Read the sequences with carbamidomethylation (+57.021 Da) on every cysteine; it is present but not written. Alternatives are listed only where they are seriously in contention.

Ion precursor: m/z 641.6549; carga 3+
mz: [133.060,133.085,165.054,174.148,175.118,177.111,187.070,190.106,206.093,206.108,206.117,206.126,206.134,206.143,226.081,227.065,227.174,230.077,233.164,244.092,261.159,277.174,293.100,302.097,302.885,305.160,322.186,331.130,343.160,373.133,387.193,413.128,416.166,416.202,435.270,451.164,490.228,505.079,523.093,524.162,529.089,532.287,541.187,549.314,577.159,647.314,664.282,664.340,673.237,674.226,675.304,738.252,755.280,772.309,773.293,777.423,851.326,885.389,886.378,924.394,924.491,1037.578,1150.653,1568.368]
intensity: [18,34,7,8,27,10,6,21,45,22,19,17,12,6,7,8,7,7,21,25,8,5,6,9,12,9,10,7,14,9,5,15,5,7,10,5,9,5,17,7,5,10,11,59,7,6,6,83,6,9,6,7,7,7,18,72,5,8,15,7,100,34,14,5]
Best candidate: DQEGQ(deam)DVLLFIDNIFR
Assignment confidence: 90%
Elemental formula: C86H131N21O29 | Precursor error: +0.4 ppm | Protein match: ATP synthase F(1) complex catalytic subunit beta, mitochondrial (Atp5f1b, P56480) | Taxon: Mus musculus | Order not fixed by the main ion series: D1-Q2, G4-D6
Fragment assignments:
175.12 y1
187.07 int EG
226.08 b2-H2O
227.07 b2-NH3
227.17 int LL
230.08 int DN
233.16 int LF-CO
244.09 b2
261.16 int LF
302.10 int GQ(deam)D
305.16 y2-NH3
322.19 y2
343.16 int IDN
373.13 b3
413.13 b4-NH3
435.27 y3
490.23 int FIDN
532.29 y4-NH3
541.19 b5-H2O
549.31 y4
647.31 y5-NH3
664.34 y5
674.23 b6
755.28 b7-H2O
773.29 b7
777.42 y6
886.38 b8
924.49 y7
1037.58 y8
1150.65 y9

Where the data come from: The sample was obtained from Mus musculus. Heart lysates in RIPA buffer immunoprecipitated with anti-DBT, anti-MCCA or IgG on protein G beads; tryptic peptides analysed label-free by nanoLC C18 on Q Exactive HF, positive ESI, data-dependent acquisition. Experimental condition: genotype: wild type; treatment: anti-MCCA antibody pull-down. Protein cleavage by trypsin. Fragment ions were generated by HCD.